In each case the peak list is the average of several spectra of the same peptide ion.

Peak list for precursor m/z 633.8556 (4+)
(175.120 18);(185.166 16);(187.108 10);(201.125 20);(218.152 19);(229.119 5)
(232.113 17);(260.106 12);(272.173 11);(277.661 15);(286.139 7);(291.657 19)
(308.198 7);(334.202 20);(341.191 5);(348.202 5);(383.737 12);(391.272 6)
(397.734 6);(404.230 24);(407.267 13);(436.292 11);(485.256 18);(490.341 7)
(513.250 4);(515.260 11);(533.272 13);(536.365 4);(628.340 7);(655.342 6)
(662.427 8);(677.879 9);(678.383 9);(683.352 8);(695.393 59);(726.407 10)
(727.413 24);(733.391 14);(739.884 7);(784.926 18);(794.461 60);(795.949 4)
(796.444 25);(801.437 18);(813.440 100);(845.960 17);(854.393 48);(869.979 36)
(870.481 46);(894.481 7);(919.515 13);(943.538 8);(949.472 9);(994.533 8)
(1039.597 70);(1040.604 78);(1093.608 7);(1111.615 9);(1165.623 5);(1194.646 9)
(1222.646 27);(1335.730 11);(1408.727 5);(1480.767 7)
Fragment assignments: [(218.15, "y2"), (404.23, "y3"), (533.27, "y4"), (733.39, "y6"), (1111.62, "y10"), (677.88, "y12²⁺"), (727.41, "y13²⁺"), (784.93, "y14²⁺"), (813.44, "y15²⁺"), (869.98, "y16²⁺"), (919.52, "y17²⁺"), (260.11, "b2"), (485.26, "b4"), (291.66, "b5²⁺"), (695.39, "b6"), (348.20, "b6²⁺"), (794.46, "b7"), (397.73, "b7²⁺"), (201.13, "y2-NH3"), (515.26, "y4-H2O"), (1093.61, "y10-H2O"), (232.11, "a2"), (187.11, "internal-VS"), (229.12, "internal-VE"), (286.14, "internal-IGD"), (308.20, "internal-PPI"), (341.19, "internal-SRP"), (407.27, "internal-PPIV"), (436.29, "internal-KPPI"), (678.38, "y12²⁺ isotope"), (870.48, "y16²⁺ isotope")]
Possible peptides:
1) C[Carbamidomethyl]VKPPIVIGDVSRPAPITVEWAK 99%
Modified residues: carbamidomethylation on C1
Elemental formula: C116H190N30O31S
Bonds covered: 14 of 22
Stretches of unproven order: C1-V2, K3-P4, S12-R13, P14-I17, T18-V19, A22-K23

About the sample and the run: Sample from Escherichia coli. The fragments were produced by HCD.